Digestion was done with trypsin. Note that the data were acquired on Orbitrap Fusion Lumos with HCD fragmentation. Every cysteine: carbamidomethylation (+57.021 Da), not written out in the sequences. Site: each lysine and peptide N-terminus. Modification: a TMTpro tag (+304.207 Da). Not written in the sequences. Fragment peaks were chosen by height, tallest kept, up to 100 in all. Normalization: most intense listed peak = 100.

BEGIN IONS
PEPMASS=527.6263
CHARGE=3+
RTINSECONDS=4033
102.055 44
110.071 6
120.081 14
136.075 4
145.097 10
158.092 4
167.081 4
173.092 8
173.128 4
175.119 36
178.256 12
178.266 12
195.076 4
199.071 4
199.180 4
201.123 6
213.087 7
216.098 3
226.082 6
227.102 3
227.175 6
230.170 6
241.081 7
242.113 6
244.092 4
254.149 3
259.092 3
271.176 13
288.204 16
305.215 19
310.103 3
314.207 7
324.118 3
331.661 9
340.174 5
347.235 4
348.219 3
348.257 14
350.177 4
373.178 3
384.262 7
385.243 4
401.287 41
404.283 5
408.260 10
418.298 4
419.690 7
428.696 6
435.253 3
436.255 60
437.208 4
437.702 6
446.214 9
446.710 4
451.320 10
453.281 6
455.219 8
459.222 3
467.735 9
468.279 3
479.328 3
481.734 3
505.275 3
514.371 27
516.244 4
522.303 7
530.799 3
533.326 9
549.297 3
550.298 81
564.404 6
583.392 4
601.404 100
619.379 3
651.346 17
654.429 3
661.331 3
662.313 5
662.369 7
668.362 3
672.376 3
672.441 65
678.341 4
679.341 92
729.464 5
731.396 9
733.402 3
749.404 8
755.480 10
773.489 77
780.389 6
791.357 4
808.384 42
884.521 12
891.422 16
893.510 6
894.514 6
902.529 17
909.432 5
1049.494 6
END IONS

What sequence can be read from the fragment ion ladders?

The precursor at m/z 527.6263, charge 3+, has a neutral mass of 1579.857 Da.

y ions, from the C-terminus, starting at water plus a proton (19.018):
y1 175.119: +156.101 = R
y2 288.204: +113.085 = L/I
y3 401.287: +113.083 = L/I
y4 514.371: +113.084 = L/I
y5 601.404: +87.033 = S
y6 672.441: +71.037 = A
y7 773.489: +101.048 = T
y8 902.529: +129.040 = E
Difference between MH+ and the last y ion: 678.34 = an open gap

The b ladder begins at 1.007 (a proton) and is read from the N-terminus:
b1 436.255: +435.248 = M with the terminal +304.21
b2 550.298: +114.043 = N
b3 679.341: +129.043 = E
b4 808.384: +129.043 = E
b5 909.432: +101.048 = T

MNEETASLLLR, calculated mass 1579.856 Da, is the peptide that was matched. Note that the steps do not separate L from I.

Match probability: 99%
Fragment annotation: 601.404 y5 | 679.341 b3 | 550.298 b2 | 773.489 y7 | 672.441 y6 | 436.255 b1 | 102.055 E immonium | 808.384 b4 | 401.287 y3 | 175.119 y1 | 514.371 y4 | 305.215 cleaved tag | 902.529 y8 | 651.346 a3 | 891.422 b5-18 | 288.204 y2 | 271.176 y2-17 | 884.521 y8-18 | 408.260 a1 | 755.480 y7-18 | 145.097 int(TA-28) | 173.092 int(TA) | 522.303 a2 | 384.262 y3-17 | 314.207 int(SLL) | 241.081 int(EE-18) | 201.123 int(SL) | 226.082 int(NE-18) | 780.389 a4 | 1049.494 b7-18 | 227.175 int(LL) | 662.313 b3-17 | 909.432 b5 | 244.092 int(NE) | 791.357 b4-17 | 199.180 int(LL-28) | 173.128 int(SL-28) | 583.392 y5-18 | 158.092 y1-17 | 385.243 int(ASLL) | 654.429 y6-18 | 216.098 int(NE-28) | 259.092 int(EE) | 661.331 b3-18